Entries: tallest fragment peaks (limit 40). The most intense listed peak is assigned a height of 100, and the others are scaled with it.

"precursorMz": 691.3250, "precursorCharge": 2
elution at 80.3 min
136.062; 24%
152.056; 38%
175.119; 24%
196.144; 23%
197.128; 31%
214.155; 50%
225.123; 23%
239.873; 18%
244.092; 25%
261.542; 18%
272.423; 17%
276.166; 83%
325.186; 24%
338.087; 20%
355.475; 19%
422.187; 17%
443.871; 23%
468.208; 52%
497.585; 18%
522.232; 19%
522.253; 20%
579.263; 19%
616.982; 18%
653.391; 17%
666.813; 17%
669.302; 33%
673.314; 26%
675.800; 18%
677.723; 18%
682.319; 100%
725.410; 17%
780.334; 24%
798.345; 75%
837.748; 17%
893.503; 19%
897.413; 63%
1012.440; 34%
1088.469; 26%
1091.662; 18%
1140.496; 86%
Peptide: QLGADVEFMDTR (0.99)
PTMs: none; Calculated monoisotopic mass: 1380.6344 Da; Mass error: +0.8 ppm; Species: Chlamydomonas reinhardtii; Stretches of unproven order: Q1-L2, G3-A4, M9-D10
Peak assignments:
136.062; 24% "unknown"
152.056; 38% "unknown"
175.119; 24% "y(1)"
196.144; 23% "unknown"
197.128; 31% "unknown"
214.155; 50% "a(2)"
225.123; 23% "b(2)-NH3"
239.873; 18% "unknown"
244.092; 25% "internal GAD"
261.542; 18% "unknown"
272.423; 17% "unknown"
276.166; 83% "y(2)"
325.186; 24% "unknown"
338.087; 20% "unknown"
355.475; 19% "unknown"
422.187; 17% "unknown"
443.871; 23% "unknown"
468.208; 52% "b(5)-NH3"
497.585; 18% "unknown"
522.232; 19% "y(4)"
522.253; 20% "unknown"
579.263; 19% "unknown"
616.982; 18% "unknown"
653.391; 17% "unknown"
666.813; 17% "unknown"
669.302; 33% "y(5)"
673.314; 26% "unknown"
675.800; 18% "unknown"
677.723; 18% "unknown"
682.319; 100% "parent-H2O^2"
725.410; 17% "unknown"
780.334; 24% "y(6)-H2O"
798.345; 75% "y(6)"
837.748; 17% "unknown"
893.503; 19% "unknown"
897.413; 63% "y(7)"
1012.440; 34% "y(8)"
1088.469; 26% "b(10)-H2O"
1091.662; 18% "unknown"
1140.496; 86% "y(10)"

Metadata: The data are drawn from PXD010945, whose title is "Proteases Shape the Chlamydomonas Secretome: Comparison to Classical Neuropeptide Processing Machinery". The sample under study is from Chlamydomonas reinhardtii. Conditions of this sample: material: soluble secretome of mating gametes; extract: SDS-PAGE gel slice, tryptic digest. The proteins had been digested by trypsin. MS/MS acquired on Orbitrap Fusion.